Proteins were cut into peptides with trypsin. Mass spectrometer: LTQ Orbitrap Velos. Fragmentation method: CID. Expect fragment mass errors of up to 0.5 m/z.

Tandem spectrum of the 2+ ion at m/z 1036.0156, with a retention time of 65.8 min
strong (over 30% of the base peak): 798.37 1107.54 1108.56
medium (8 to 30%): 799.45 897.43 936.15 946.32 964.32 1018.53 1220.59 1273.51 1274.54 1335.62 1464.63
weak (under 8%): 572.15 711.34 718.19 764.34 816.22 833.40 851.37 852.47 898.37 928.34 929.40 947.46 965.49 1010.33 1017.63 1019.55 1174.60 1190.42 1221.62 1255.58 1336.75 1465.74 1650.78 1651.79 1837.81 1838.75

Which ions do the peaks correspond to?
y10 1107.54
y7 798.37
y10 isotope 1108.56
b12 1273.51
b9 964.32
y11 1220.59
b9-H2O 946.32
y17++ 936.15
y12 1335.62
y8 897.43
y7 isotope 799.45
b12 isotope 1274.54
y13 1464.63
b8 851.37
y12 isotope 1336.75
b12-H2O 1255.58
y6 711.34
y15 1650.78
y11 isotope 1221.62
b9 isotope 965.49
y13 isotope 1465.74
y8 isotope 898.37
b8 isotope 852.47
b11 1174.60
b8-H2O 833.40
b9-H2O isotope 947.46
b17 1837.81
b17 isotope 1838.75
b7-H2O 718.19

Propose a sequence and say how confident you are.
#1 SLGYGEEDLPLVSYQSVSK (99%)

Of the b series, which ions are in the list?
b8, b9, b11, b12 and b17.

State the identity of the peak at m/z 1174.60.
The annotation at m/z 1174.60 is b11, which stands for the first 11 residues (SLGYGEEDLPL), charge 1+.

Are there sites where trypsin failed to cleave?
Missed cleavages: none.